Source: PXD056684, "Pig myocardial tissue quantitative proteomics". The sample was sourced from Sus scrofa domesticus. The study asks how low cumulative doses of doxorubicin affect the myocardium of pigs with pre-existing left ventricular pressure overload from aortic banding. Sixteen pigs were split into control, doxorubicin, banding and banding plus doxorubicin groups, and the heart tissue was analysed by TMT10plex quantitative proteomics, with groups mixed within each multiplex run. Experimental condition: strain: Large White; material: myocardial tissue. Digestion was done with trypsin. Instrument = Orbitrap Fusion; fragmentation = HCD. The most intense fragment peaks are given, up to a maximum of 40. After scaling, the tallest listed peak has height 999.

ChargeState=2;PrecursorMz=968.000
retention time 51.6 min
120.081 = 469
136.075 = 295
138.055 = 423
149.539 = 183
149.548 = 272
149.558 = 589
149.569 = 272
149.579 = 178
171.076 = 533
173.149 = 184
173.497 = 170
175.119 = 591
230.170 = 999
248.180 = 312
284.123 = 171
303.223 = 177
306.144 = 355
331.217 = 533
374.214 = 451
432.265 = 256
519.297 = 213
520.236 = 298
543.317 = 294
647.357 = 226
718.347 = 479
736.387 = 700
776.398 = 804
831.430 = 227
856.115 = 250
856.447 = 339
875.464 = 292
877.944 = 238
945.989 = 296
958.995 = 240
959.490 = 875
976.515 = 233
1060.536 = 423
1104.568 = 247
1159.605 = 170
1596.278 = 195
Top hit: [TMT6plex]-TTSQEVTQISQEAQR (0.99)
Formula: C76[13C]4H136N23[15N]O31; Calculated monoisotopic mass: 1933.9908 Da; Intensity explained: 51%; Order not shown by the fragments: S10-E12, A13-Q14
Matched peaks: [(175.119, "y1"), (230.170, "intact tag"), (303.223, "a1"), (331.217, "b1"), (374.214, "y3"), (432.265, "b2"), (519.297, "b3"), (647.357, "b4"), (718.347, "y6"), (776.398, "b5"), (831.430, "y7"), (875.464, "b6"), (958.995, "parent-18^2"), (959.490, "y8"), (976.515, "b7"), (1060.536, "y9"), (1104.568, "b8"), (1159.605, "y10")]